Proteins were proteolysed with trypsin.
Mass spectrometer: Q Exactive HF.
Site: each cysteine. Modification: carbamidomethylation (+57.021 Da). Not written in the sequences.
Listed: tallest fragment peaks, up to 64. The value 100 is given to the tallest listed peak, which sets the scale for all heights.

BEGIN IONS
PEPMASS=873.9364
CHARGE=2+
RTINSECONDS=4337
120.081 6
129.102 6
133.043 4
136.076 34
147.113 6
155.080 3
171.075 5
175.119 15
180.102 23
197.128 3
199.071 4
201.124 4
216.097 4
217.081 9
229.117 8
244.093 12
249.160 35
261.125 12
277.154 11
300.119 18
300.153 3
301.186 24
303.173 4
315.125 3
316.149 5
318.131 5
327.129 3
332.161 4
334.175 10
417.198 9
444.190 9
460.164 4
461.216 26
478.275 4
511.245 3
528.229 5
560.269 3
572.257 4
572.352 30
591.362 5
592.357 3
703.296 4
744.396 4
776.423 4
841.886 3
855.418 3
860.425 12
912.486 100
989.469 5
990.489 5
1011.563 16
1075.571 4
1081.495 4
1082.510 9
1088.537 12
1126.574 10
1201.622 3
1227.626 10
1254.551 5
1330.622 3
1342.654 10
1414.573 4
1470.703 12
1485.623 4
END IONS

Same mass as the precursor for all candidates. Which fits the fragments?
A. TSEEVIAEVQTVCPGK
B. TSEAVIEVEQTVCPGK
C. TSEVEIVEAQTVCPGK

C - TSEVEIVEAQTVCPGK. Matched ions (b and y): 7 for A, 5 for B and 9 for C.

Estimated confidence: very high
Peaks accounted for: 461.216 (y4) | 301.186 (y3) | 300.119 (b3-H2O) | 860.425 (y8) | 1088.537 (y10) | 417.198 (b4) | 444.190 (y4-NH3) | 147.113 (y1) | 129.102 (y1-H2O) | 528.229 (b5-H2O) | 171.075 (b2-H2O) | 318.131 (b3) | 316.149 (internal SEV) | 990.489 (y9 iso1) | 989.469 (y9) | 133.043 (imm. C(cam)) | 300.153 (internal VEA) | 1201.622 (y11)